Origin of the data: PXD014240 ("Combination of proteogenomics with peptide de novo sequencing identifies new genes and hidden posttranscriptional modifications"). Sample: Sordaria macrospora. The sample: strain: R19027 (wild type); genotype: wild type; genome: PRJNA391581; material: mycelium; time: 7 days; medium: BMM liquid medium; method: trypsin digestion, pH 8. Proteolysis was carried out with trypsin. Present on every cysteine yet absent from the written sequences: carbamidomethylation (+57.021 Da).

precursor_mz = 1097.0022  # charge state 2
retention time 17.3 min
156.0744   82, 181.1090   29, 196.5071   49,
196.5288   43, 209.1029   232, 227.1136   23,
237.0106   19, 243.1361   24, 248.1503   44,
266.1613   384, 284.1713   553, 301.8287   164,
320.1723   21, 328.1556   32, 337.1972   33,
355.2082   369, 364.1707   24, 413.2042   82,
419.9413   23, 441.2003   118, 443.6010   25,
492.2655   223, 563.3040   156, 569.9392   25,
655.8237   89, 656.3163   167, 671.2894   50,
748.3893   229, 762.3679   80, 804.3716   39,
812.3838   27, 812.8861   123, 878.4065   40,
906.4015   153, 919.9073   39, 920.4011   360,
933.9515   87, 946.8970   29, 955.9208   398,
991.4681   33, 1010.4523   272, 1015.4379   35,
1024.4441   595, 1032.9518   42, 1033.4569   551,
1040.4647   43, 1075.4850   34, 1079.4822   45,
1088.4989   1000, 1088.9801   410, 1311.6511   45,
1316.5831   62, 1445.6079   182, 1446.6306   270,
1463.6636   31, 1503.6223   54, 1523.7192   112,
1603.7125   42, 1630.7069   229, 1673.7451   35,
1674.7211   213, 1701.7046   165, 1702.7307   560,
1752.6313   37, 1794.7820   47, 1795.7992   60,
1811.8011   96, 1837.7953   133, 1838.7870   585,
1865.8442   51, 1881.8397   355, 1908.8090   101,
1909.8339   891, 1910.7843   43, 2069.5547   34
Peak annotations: 284.1713: y2, 355.2082: y3, 492.2655: y4, 563.3040: y5, 748.3893: y7, 991.4681: y9, 655.8237: y11(2+), 812.3838: y14(2+), 441.2003: b4, 671.2894: b6, 1316.5831: b11, 1445.6079: b12, 1630.7069: b14, 1701.7046: b15, 1838.7870: b16, 919.9073: b16(2+), 1909.8339: b17, 266.1613: y2-H2O, 337.1972: y3-H2O, 1032.9518: y18-NH3(2+), 946.8970: b17-NH3(2+), 1015.4379: b18-NH3(2+), 413.2042: a4, 1673.7451: a15, 1881.8397: a17, 1088.4989: precursor-NH3(2+), 181.1090: int(AH-CO), 209.1029: int(AH), 243.1361: int(EI), 320.1723: int(RY)
Candidate peptides:
- [Gln->pyro-Glu]-QSEIETPDRYNEGQAHAHK (confidence 98%)
Modified residues: cyclisation to pyroglutamate on the N-terminus | Calculated mass: 2191.9883 Da | Cleavages seen: 11 of 18 | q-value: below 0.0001 | Precursor neutral mass: 2191.990 Da